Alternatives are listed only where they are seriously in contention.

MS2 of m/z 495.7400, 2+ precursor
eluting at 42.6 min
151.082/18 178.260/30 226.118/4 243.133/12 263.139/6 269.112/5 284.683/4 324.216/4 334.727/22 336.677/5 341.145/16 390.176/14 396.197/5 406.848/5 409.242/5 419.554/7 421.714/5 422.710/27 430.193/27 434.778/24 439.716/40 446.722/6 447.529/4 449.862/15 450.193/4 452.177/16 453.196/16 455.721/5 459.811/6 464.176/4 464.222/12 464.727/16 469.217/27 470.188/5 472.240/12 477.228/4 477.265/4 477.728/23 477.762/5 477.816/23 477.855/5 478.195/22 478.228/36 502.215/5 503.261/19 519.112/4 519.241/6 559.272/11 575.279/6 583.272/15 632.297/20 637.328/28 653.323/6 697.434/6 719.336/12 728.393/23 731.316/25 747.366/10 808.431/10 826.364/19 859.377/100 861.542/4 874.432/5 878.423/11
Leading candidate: LPSSSSGDQL
Assignment confidence: 0.90
PTMs: none | Explained intensity: 19% | Source protein: Beta-sarcoglycan (SGCB, Q16585) | Precursor neutral mass: 989.465 Da | Residues the ladder does not order: L1-S5, G7-D8
Assigned peaks: [(859.377, "b9"), (731.316, "b8"), (243.133, "y2-17"), (472.240, "b5"), (559.272, "b6"), (519.241, "y5"), (502.215, "y5-17")]

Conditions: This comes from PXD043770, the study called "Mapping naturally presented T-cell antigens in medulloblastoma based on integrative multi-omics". Source organism: Homo sapiens. Recorded for this sample: material: brain tumor tissue; clinical group: medulloblastoma; extract: HLA class I immunoprecipitation (W6/32). Enzyme field: none; sample not digested. Spectra were recorded on Orbitrap Fusion Lumos using CID fragmentation.